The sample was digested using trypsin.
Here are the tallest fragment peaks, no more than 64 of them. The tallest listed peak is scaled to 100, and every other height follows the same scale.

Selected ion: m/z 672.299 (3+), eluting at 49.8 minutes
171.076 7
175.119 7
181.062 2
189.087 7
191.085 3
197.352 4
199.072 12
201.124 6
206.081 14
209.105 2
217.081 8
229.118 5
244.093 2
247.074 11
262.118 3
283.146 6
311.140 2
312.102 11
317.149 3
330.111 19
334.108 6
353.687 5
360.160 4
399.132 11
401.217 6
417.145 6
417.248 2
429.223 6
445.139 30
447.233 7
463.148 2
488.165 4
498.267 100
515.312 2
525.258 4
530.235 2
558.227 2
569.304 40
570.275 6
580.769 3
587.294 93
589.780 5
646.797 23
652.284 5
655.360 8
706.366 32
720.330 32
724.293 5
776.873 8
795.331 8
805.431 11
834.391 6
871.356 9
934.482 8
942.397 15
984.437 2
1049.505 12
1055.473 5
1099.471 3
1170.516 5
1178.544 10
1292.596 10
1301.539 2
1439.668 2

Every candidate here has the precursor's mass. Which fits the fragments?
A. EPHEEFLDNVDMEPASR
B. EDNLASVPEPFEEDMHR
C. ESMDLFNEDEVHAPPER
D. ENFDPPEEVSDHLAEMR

(C)
Match counts for b and y ions: 1 for A, 1 for B, 20 for C and 2 for D.

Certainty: 99%
Ions assigned:
y1	175.119
a2	189.087
b2-H2O	199.072
internal DL-CO	201.124
internal HA	209.105
b2	217.081
internal DL	229.118
internal NE	244.093
internal MD	247.074
internal FN	262.118
b3-H2O	330.111
internal SMD	334.108
y6(2+)	353.687
internal MDL	360.160
y3	401.217
b4-H2O	445.139
b4	463.148
internal NEDE	488.165
y4	498.267
y9(2+)	525.258
b5-H2O	558.227
y5	569.304
y10-H2O(2+)	580.769
y10(2+)	589.780
y11(2+)	646.797
y6	706.366
y12(2+)	720.330
y13(2+)	776.873
y7	805.431
y14(2+)	834.391
y8	934.482
y9	1049.505
y10	1178.544
y11	1292.596
y12	1439.668